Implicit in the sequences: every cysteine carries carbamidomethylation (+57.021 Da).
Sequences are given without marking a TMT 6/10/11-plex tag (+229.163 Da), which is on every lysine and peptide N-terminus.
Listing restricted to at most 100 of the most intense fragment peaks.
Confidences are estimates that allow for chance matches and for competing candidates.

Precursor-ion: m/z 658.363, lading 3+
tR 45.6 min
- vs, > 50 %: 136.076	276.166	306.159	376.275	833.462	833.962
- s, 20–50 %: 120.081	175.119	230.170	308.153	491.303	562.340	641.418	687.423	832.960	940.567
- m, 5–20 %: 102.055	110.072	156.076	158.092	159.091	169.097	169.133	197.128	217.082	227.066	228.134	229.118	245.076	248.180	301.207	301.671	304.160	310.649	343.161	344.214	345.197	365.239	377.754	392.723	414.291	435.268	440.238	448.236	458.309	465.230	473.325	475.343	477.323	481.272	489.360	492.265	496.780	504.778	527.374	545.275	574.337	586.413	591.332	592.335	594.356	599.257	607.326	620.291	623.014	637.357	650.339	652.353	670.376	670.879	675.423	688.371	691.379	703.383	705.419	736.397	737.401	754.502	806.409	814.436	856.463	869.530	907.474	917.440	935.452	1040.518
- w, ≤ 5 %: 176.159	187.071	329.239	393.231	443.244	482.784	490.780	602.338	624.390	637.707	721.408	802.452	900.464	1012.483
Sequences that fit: {"NHLPMGLFM[+15.9949]PVDK": "60%", "NHLPM[+15.9949]GLFMPVDK": "35%"}
The doubt is over which residue is modified.
Measured neutral mass: 1972.067 Da
Interpreted peaks for the leading candidate: 376.275 y1 | 230.170 intact tag | 491.303 y2 | 687.423 y4 | 120.081 immonium F | 594.356 b3 | 440.238 b6^2 | 344.214 b1 | 481.272 b2 | 110.072 immonium H | 652.353 parent-18^3 | 496.780 b7^2

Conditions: Sample: Oceanidesulfovibrio marinus. Recorded for this sample: run type: fraction series; strain: CS1; material: cells. The digesting enzyme was trypsin. The instrument was Q Exactive Plus, and the fragmentation method was HCD.